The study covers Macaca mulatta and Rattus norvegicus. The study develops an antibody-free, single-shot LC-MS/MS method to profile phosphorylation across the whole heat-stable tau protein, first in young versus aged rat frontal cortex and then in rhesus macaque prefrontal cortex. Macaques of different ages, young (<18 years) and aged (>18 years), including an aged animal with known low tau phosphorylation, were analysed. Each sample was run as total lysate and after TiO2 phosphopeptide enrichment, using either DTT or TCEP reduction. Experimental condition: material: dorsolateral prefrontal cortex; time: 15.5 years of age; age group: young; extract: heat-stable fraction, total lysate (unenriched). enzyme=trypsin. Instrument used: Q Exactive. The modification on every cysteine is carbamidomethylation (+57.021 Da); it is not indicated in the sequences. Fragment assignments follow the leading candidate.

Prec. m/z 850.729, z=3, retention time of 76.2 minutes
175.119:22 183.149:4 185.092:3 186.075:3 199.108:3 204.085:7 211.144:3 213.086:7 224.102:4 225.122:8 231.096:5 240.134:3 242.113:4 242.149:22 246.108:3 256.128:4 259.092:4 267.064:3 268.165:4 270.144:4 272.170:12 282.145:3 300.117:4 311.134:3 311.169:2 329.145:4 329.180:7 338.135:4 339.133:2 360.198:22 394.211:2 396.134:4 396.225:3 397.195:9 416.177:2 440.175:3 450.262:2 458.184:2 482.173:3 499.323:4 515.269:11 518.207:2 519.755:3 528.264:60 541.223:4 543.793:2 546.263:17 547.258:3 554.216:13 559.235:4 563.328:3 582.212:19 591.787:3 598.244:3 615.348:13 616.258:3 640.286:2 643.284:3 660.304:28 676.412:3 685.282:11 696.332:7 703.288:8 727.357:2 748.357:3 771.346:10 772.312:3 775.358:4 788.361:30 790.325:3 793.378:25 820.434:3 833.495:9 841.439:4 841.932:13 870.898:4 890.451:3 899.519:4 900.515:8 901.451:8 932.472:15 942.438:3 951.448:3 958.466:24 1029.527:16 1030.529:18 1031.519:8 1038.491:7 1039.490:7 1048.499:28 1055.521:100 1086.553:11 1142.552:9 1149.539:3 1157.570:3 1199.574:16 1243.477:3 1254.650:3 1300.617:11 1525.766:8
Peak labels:
- 175.119: y1
- 360.198: y3
- 546.263: y5
- 660.304: y6
- 788.361: y7
- 901.451: y8
- 958.466: y9
- 1055.521: y10
- 528.264: y10(2+)
- 1142.552: y11
- 1199.574: y12
- 1300.617: y13
- 242.149: b2
- 329.180: b3
- 793.378: b7
- 643.284: y6-NH3
- 1038.491: y10-NH3
- 519.755: y10-NH3(2+)
- 870.898: y18-NH3(2+)
- 225.122: b2-NH3
- 311.169: b3-H2O
- 775.358: b7-H2O
- 185.092: int(SP)
- 213.086: int(TE-H2O)
- 224.102: int(PSG-H2O)
- 231.096: int(TE)
- 242.113: int(PSG)
- 246.108: int(TGS)
- 268.165: int(PGL)
- 329.145: int(SPSG)
- 396.225: int(PGLQ)
- 458.184: int(PSGSE)
- 559.235: int(PSGSET)
- 1039.490: y10-NH3 isotope
Peptide call: LQSTEFSPSGSETGSPGLQNGEGQR
Confidence in the match: almost certain
Not ruled out: none close
Modified residues: none
Calculated mass: 2549.1630 Da
Matched intensity: 55%
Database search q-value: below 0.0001
Protein's organism: Macaca mulatta